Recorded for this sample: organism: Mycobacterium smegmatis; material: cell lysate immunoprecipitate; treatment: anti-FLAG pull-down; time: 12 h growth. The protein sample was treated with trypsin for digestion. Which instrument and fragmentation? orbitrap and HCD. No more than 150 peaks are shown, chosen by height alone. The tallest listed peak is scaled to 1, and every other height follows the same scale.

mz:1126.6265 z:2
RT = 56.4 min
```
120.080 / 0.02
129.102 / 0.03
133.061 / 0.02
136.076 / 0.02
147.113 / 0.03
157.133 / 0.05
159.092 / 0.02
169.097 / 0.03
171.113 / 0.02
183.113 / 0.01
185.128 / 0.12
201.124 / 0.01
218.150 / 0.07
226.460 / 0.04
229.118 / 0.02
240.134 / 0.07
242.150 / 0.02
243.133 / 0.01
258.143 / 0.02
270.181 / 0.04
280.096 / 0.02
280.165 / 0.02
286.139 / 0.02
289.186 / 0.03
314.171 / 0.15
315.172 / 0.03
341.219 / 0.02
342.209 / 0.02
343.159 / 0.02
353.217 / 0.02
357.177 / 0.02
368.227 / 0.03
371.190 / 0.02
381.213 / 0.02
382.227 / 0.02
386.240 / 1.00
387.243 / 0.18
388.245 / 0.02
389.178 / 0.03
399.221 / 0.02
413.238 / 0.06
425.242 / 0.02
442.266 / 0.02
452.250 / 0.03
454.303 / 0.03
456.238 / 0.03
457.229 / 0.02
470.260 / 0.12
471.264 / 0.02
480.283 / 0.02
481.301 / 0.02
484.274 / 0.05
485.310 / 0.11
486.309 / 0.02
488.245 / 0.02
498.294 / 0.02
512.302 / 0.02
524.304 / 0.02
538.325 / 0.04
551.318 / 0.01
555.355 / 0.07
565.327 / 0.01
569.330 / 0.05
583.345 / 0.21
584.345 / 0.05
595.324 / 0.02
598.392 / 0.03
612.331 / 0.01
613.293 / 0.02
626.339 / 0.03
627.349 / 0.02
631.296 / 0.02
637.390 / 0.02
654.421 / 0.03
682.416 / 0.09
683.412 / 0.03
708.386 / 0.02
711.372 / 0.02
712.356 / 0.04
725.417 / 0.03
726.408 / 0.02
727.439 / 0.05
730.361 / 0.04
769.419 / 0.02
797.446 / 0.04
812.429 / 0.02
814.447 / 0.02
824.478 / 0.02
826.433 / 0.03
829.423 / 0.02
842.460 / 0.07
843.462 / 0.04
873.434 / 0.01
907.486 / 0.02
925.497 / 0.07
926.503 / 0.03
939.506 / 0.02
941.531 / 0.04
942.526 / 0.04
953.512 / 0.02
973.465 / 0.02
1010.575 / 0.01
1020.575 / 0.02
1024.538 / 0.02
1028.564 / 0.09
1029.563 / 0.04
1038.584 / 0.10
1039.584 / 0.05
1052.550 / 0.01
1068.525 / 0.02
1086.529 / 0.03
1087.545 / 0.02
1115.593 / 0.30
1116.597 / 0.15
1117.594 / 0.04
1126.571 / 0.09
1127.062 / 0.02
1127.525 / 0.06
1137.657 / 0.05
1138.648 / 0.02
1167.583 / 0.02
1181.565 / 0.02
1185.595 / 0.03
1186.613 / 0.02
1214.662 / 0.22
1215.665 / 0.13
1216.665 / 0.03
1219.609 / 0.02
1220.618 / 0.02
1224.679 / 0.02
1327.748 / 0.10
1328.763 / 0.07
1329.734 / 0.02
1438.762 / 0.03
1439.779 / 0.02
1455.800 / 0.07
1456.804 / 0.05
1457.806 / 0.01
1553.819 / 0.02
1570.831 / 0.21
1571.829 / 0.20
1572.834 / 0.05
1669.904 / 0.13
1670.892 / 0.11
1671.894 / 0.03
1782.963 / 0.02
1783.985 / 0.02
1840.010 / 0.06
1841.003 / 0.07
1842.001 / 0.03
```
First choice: ALEVGLVDQLVSSVDELVPAAK
Probability correct: 99%
Mods: none | Formula: C100H170N24O34 | Error: +3.2 ppm | Matched intensity: 74% | Backbone bonds with an ion: 20 of 21 | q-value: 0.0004 | Order not shown by the fragments: A1-L2
Peak identities:
* 129.102 = y(1)-H2O
* 147.113 = y(1)
* 157.133 = a(2)
* 169.097 = internal PA
* 171.113 = internal GL
* 185.128 = b(2)
* 201.124 = y(2)-NH3
* 218.150 = y(2)
* 229.118 = internal EV
* 240.134 = internal PAA
* 242.150 = internal QL
* 243.133 = internal LE
* 270.181 = internal VGL
* 286.139 = internal EVG
* 289.186 = y(3)
* 314.171 = b(3)
* 315.172 = b(3) M+1
* 341.219 = internal QLV
* 343.159 = internal VDQ
* 357.177 = internal DQL
* 368.227 = y(4)-H2O
* 386.240 = y(4)
* 387.243 = y(4) M+1
* 388.245 = y(4) M+2
* 399.221 = internal LEVG
* 413.238 = b(4)
* 442.266 = a(5)
* 452.250 = b(5)-H2O
* 457.229 = internal VDEL
* 470.260 = b(5)
* 471.264 = b(5) M+1
* 485.310 = y(5)
* 486.309 = y(5) M+1
* 565.327 = b(6)-H2O
* 583.345 = b(6)
* 584.345 = b(6) M+1
* 598.392 = y(6)
* 654.421 = a(7)
* 682.416 = b(7)
* 727.439 = y(7)
* 797.446 = b(8)
* 842.460 = y(8)
* 843.462 = y(8) M+1
* 907.486 = b(9)-H2O
* 925.497 = b(9)
* 926.503 = b(9) M+1
* 941.531 = y(9)
* 1020.575 = b(10)-H2O
* 1028.564 = y(10)
* 1029.563 = y(10) M+1
* 1038.584 = b(10)
* 1039.584 = b(10) M+1
* 1115.593 = y(11)
* 1116.597 = y(11) M+1
* 1117.594 = y(11) M+2
* 1137.657 = b(11)
* 1214.662 = y(12)
* 1215.665 = y(12) M+1
* 1216.665 = y(12) M+2
* 1224.679 = b(12)
* 1327.748 = y(13)
* 1438.762 = y(14)-NH3
* 1455.800 = y(14)
* 1456.804 = y(14) M+1
* 1457.806 = y(14) M+2
* 1553.819 = y(15)-NH3
* 1570.831 = y(15)
* 1571.829 = y(15) M+1
* 1572.834 = y(15) M+2
* 1669.904 = y(16)
* 1782.963 = y(17)
* 1840.010 = y(18)
* 1841.003 = y(18) M+1
* 1842.001 = y(18) M+2